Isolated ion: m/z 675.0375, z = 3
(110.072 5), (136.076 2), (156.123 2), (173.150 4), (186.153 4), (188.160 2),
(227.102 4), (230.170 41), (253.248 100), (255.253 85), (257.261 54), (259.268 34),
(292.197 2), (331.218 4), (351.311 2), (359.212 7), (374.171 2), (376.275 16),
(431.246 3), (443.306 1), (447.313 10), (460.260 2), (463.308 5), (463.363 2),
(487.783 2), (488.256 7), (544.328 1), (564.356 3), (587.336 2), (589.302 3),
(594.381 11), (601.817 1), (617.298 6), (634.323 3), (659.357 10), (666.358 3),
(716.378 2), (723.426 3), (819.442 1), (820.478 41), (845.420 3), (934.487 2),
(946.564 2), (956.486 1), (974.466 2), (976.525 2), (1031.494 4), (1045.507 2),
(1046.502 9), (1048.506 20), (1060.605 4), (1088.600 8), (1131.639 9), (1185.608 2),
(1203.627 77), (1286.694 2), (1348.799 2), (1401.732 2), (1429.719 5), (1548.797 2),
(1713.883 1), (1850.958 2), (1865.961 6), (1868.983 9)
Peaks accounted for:
mz,ion
376.275,y1 +K[TMT6plex]
447.313,y2 +A
594.381,y3 +F
723.426,y4 +E
820.478,y5 +P
359.212,b1 +[TMT6plex]-E
488.256,b2 +E
617.298,b3 +E
487.783,b4^2+ +K[TMT6plex]
1088.600,b5 +N
1203.627,b6 +D
1429.719,b8 +PE
1185.608,b6-H2O
331.218,a1
460.260,a2
589.302,a3
1060.605,a5
1401.732,a8
374.171,internal PEF
587.336,internal K[TMT6plex]ND
716.378,internal EK[TMT6plex]ND
230.170,intact tag
Suggested sequence: [TMT6plex]-EEEK[TMT6plex]NDPEFAK[TMT6plex]
Est. probability: 0.99
Formula: C81[13C]12H146N17[15N]3O29 | Calculated mass: 2022.0878 Da | Precursor mass error: +1.4 ppm | Bonds covered: 10 of 10 | Precursor neutral mass: 2022.091 Da | Order not fixed by the main ion series: none

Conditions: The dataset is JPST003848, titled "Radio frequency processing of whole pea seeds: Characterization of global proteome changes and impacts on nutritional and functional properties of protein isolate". organism=Lathyrus oleraceus subsp. oleraceus. Recorded for this sample: material: seed protein isolate. For digestion, trypsin was used. What were the spectra measured on? Q Exactive.